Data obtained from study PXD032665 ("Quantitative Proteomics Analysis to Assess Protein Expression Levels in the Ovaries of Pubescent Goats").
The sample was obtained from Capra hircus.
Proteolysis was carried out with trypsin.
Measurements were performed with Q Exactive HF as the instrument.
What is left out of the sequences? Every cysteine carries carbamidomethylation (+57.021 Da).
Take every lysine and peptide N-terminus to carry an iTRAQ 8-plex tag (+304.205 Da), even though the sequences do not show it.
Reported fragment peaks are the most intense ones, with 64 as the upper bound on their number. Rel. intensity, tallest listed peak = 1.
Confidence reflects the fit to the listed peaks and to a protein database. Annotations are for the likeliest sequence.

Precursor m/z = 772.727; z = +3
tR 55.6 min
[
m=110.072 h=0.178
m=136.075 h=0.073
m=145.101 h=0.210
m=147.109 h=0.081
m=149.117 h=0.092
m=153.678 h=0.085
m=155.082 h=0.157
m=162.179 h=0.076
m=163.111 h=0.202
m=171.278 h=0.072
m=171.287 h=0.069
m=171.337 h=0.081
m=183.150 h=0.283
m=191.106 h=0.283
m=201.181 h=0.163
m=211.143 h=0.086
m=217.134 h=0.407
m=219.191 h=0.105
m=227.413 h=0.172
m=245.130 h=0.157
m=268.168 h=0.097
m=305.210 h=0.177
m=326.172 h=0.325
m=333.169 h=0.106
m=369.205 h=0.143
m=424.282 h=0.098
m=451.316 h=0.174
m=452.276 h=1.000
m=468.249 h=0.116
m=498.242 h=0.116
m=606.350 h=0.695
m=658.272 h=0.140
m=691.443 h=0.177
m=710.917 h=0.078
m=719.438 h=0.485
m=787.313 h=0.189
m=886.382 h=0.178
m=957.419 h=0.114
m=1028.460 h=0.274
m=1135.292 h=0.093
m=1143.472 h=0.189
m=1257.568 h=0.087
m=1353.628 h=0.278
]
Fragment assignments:
H immonium: 110.07
int(PG): 155.08
int(IP-CO): 183.15
int(IP): 211.14
int(PF-CO): 217.13
int(PF): 245.13
whole tag: 305.21
int(PLD): 326.17
a1: 424.28
b1: 452.28
y4: 498.24
b3: 606.35
y5: 658.27
a4: 691.44
b4: 719.44
y6: 787.31
y7: 886.38
y8: 957.42
y9: 1028.46
y10: 1143.47
y12: 1353.63
Peptide candidates:
1. FPGIPFPLDAAVECHRGE, very high, 99%
Modified residues: only the fixed ones; Formula: C98[13C]7H158N27[15N]O29S; Calculated monoisotopic mass: 2315.1675 Da; Intensity explained: 68%; Bond coverage: 11 of 17; Specificity: one end was not made by the enzyme